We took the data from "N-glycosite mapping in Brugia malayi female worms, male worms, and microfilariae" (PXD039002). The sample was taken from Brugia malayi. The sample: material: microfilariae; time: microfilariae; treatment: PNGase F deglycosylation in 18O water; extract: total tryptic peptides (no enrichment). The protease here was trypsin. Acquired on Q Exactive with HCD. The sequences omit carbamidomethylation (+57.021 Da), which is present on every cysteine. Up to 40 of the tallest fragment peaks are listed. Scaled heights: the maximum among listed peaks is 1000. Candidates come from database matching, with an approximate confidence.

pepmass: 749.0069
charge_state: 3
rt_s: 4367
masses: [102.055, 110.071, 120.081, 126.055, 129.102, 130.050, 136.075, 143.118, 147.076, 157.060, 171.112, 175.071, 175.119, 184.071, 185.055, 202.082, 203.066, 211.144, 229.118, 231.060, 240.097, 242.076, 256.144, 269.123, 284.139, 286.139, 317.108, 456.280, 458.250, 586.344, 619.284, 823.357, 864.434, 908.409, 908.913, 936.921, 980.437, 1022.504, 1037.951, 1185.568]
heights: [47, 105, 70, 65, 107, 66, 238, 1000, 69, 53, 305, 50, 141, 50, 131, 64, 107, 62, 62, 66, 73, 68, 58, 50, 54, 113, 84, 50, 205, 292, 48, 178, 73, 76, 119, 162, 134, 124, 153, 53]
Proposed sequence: GLDSGGIDDETYSAYDKPWR [99%]
Formula: C98H141N25O36 | Theoretical neutral mass: 2243.9971 Da | Share of listed intensity explained: 82% | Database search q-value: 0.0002 | Neutral mass: 2243.999 Da
Ion assignments:
m/z 102.06: imm. E
m/z 136.08: imm. Y
m/z 143.12: a2
m/z 171.11: b2
m/z 175.07: DS-28 internal
m/z 175.12: y1
m/z 184.07: SGG-18 internal
m/z 185.06: DS-18 internal
m/z 202.08: SGG internal
m/z 203.07: DS internal
m/z 229.12: LD internal
m/z 231.06: DD internal
m/z 256.14: PW-28 internal
m/z 284.14: PW internal
m/z 286.14: b3
m/z 317.11: DSGG internal
m/z 458.25: y3
m/z 586.34: y4
m/z 823.36: y13^2+
m/z 864.43: y6
m/z 908.41: y15^2+
m/z 908.91: y15^2+ 13C
m/z 936.92: y16^2+
m/z 980.44: y17^2+
m/z 1022.50: y8
m/z 1037.95: y18^2+
m/z 1185.57: y9